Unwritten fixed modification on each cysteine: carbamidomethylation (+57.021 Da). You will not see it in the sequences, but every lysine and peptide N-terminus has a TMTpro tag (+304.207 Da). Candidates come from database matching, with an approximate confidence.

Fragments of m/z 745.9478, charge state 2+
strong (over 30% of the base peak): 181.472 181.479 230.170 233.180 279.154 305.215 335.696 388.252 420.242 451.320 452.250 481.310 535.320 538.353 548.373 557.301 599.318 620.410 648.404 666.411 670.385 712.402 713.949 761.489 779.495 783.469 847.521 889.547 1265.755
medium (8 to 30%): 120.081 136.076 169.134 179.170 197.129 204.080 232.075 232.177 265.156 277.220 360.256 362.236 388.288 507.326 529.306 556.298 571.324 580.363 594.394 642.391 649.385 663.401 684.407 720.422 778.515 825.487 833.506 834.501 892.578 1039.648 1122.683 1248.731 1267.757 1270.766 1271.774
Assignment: M[Oxidation]FILQSK, moderate or M[Oxidation]FLIQSK, very low
Mass alone cannot separate the I and L versions.
Observed mass: 1489.881 Da
Labelled peaks under the best match: 120.081 [Imm-F] | 305.215 [intact tag] | 451.320 [y1] | 452.250 [b1] | 535.320 [b2-CH4SO] | 538.353 [y2] | 571.324 [a2] | 599.318 [b2] | 648.404 [y3-H2O] | 649.385 [y3-NH3] | 666.411 [y3] | 684.407 [a3] | 712.402 [b3] | 713.949 [precursor-CH4SO++] | 761.489 [y4-H2O] | 779.495 [y4] | 825.487 [b4] | 889.547 [b5-CH4SO] | 892.578 [y5] | 1039.648 [y6]

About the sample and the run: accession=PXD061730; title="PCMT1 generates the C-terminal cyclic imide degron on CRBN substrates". The study's record names Homo sapiens and Mus musculus. Sample conditions: run type: fraction series; material: hippocampus; tmt channels: wild type and Crbn knockout mice (4 each); fraction: 7. Digestion enzyme: trypsin. These are HCD spectra acquired on Orbitrap Eclipse.